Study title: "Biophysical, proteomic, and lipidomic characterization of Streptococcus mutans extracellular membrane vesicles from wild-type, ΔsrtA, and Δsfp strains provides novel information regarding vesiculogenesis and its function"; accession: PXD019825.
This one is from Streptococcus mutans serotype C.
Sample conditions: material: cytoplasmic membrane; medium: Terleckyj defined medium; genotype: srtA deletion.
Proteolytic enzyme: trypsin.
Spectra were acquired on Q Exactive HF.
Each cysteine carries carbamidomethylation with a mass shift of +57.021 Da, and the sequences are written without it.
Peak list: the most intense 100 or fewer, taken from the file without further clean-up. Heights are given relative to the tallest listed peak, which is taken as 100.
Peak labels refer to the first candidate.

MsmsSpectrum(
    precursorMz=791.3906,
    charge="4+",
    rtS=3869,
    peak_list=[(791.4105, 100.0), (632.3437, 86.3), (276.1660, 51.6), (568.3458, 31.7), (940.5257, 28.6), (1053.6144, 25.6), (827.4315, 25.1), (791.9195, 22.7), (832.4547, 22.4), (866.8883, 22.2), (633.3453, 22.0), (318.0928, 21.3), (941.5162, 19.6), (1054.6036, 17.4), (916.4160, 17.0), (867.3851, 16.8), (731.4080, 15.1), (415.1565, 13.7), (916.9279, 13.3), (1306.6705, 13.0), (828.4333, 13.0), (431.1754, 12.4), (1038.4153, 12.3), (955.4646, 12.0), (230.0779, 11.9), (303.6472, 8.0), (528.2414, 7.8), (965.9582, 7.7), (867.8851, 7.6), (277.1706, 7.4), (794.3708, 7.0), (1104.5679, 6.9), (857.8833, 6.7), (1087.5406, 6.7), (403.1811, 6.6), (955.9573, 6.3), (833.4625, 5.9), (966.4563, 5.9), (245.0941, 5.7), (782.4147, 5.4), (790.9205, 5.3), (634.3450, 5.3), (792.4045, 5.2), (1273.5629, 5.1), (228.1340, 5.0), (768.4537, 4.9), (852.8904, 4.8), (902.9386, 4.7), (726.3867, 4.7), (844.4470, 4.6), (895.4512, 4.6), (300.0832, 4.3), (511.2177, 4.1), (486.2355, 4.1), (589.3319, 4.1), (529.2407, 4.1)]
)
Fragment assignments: y5 = 632.3437, y6 = 731.4080, y7 = 832.4547, y10 = 1104.5679, b3 = 318.0928, b4 = 431.1754, b16(2+) = 866.8883, b17(2+) = 916.4160, b18(2+) = 965.9582, y5-CH4SO = 568.3458, y7-CH4SO = 768.4537, y10-NH3 = 1087.5406, b3-H2O = 300.0832, b16-H2O(2+) = 857.8833, a4 = 403.1811, int(QV) = 228.1340, int(ND) = 230.0779, int(PM[Oxidation]) = 245.0941, int(PM[Oxidation]LQ) = 486.2355, y5+i = 633.3453, y5+2i = 634.3450, y7+i = 833.4625, b16(2+)+i = 867.3851, b16(2+)+2i = 867.8851, b18(2+)+i = 966.4563
Peptide: DSDIKSYNDIAGHSTQVVQGNTTVPM[Oxidation]LQK
Chance of being right: 90%
Close rivals: none
Calculated monoisotopic mass: 3161.5299 Da
Precursor error: +1.1 ppm
Bond coverage: 9 of 28
From protein: Amino acid ABC transporter substrate-binding protein (IGS65_008915, A0AAX1K2E1)
Location: 125-153
Measured neutral mass: 3161.533 Da
Order not shown by the fragments: D1-D3, K5-Q16, G20-T22, P25-K29